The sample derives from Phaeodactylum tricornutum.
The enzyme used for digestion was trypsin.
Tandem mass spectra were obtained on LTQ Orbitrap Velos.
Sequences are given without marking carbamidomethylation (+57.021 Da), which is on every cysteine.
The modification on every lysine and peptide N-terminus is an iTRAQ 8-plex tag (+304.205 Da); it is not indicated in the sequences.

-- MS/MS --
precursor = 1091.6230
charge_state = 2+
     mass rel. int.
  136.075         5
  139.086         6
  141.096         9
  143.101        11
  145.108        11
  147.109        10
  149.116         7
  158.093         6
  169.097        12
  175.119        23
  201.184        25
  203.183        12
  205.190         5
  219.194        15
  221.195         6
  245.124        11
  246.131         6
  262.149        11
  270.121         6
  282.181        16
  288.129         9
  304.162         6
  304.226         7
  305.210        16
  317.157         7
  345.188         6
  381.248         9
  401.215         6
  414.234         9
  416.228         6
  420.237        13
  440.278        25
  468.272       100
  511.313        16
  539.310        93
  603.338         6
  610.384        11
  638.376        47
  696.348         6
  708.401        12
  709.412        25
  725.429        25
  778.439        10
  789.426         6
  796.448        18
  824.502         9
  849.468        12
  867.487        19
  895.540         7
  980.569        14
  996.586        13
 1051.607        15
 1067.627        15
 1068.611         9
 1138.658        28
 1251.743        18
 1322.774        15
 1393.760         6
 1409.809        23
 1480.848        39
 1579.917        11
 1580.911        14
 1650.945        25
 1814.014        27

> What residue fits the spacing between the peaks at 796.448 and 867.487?
The residue matching the gap of 71.039 is alanine (A), residue mass 71.037.

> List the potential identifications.
YAVASALAATAVPALVM[+15.9949]SR
Posterior probability: 90%

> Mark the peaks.
imm(Y)	136.08
y1-NH3	158.09
int. PA	169.10
y1	175.12
y2-NH3	245.12
y2	262.15
int. PAL	282.18
whole tag	305.21
y3-CH4SO	345.19
int. VPAL	381.25
a1	440.28
b1	468.27
a2	511.31
b2	539.31
a3	610.38
b3	638.38
b4	709.41
y7-CH4SO	725.43
b5-H2O	778.44
y7	789.43
b5	796.45
b6-H2O	849.47
b6	867.49
b7	980.57
y10-CH4SO	996.59
b8	1051.61
y12-CH4SO	1138.66
y13-CH4SO	1251.74
y14-CH4SO	1322.77
y15-CH4SO	1409.81
y16-CH4SO	1480.85
y17-CH4SO	1579.92
y17-CH4SO M+1	1580.91
y18-CH4SO	1650.95

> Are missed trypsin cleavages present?
No missed sites.

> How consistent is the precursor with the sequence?
Error +8.3 ppm vs. calculated m/z 1091.6140.